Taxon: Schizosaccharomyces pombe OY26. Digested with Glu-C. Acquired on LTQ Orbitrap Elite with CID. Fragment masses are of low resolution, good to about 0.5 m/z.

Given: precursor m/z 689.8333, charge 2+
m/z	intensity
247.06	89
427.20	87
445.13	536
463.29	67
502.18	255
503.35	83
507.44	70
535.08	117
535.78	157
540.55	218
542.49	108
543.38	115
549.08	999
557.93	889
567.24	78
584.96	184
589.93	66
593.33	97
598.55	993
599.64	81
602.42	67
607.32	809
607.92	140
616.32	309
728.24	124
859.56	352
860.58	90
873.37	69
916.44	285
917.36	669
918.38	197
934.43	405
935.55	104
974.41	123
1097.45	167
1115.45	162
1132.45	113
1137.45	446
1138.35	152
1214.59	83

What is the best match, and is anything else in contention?
1) QIYDSRGNPTVE, 99%

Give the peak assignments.
247.06 is y2; 445.13 is y4; 616.32 is y6; 859.56 is y8; 974.41 is y9; 1137.45 is y10; 607.32 is b5; 934.43 is b8; 1132.45 is b10; 567.24 is b10^2; 427.20 is y4-18; 502.18 is b4-18; 916.44 is b8-18; 917.36 is b8-17; 507.44 is b9-18^2; 1115.45 is b10-17; 1214.59 is b11-17; 503.35 is b4-18 isotope; 860.58 is y8 isotope; 918.38 is b8-17 isotope; 935.55 is b8 isotope; 1138.35 is y10 isotope